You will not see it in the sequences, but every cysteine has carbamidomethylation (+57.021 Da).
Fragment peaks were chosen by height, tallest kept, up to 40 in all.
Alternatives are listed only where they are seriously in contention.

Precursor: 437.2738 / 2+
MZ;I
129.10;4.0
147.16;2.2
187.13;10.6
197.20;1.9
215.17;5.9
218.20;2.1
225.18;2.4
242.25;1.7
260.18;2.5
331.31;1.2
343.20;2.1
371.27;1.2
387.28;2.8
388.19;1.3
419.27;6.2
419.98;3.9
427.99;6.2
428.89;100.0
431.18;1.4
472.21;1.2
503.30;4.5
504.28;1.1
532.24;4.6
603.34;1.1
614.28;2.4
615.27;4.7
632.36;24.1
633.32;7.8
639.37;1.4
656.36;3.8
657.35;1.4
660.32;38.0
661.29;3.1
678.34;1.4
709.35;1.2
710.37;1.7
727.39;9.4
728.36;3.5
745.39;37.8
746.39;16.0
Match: KLETALAK
Assignment confidence: 99%
Alternative assignments: none found
Modifications: none
Calculated mass: 872.5331 Da
Matched intensity: 38%
Backbone bonds with an ion: 5 of 7
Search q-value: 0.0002
Protein match: Cyanobacterial aminoacyl-tRNA synthetase CAAD domain-containing protein (KP509_25G072200, A0A8T2RRK3)
Organism: Ceratopteris richardii
Measured neutral mass: 872.533 Da
Peaks accounted for:
147.16: y1
218.20: y2
503.30: y5
632.36: y6
745.39: y7
656.36: b6
727.39: b7
129.10: y1-18
614.28: y6-18
615.27: y6-17
225.18: b2-17
343.20: a3
504.28: y5 iso1
633.32: y6 iso1
657.35: b6 iso1
746.39: y7 iso1

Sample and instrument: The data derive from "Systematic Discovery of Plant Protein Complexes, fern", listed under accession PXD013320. Organism(s): Ceratopteris richardii. enzyme=trypsin. Instrument used: Orbitrap Fusion. Fragments were measured at unit resolution, so match them within 0.5 m/z.